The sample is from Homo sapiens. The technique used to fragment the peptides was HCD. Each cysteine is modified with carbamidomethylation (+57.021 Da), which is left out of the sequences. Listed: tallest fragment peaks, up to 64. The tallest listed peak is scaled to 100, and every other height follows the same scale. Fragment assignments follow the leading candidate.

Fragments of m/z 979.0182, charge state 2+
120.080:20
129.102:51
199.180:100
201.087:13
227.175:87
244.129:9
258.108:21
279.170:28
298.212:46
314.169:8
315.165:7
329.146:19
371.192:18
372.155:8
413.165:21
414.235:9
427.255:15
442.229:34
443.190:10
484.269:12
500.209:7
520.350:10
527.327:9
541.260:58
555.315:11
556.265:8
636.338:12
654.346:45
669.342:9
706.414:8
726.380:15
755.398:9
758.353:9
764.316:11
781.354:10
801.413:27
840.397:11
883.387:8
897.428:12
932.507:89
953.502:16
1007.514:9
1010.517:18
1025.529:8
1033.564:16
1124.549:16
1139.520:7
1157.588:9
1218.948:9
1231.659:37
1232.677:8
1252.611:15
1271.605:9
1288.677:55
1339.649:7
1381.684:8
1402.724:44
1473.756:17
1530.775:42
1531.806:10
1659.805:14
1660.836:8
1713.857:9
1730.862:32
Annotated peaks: 199.180 [a2] | 932.507 [y8] | 227.175 [b2] | 541.260 [PEADK internal] | 1288.677 [y12] | 298.212 [b3] | 654.346 [PEADKI internal] | 1402.724 [y13] | 1530.775 [y15] | 1231.659 [y11] | 1730.862 [y17] | 279.170 [y2] | 413.165 [PEAD internal] | 258.108 [AEG internal] | 120.080 [F immonium] | 329.146 [AEGA internal] | 371.192 [IAEG internal] | 1473.756 [y14] | 1033.564 [y9] | 726.380 [b8] | 427.255 [b4] | 201.087 [AE internal] | 555.315 [b6] | 520.350 [y4] | 1007.514 [b11-H2O] | 244.129 [DK internal] | 314.169 [IAE internal] | 1025.529 [b11] | 706.414 [y6] | 315.165 [ADK internal]
Rank 1: IIAEGANGPTTPEADKIFL
Probability correct: 99%
Could also be: n/a
Modifications: none | Share of listed intensity explained: 68% | Cleavages seen: 12 of 18 | Observed mass: 1956.022 Da | Residues whose order the peaks leave open: P9-T10, P12-E13, A14-D15, K16-I17, F18-L19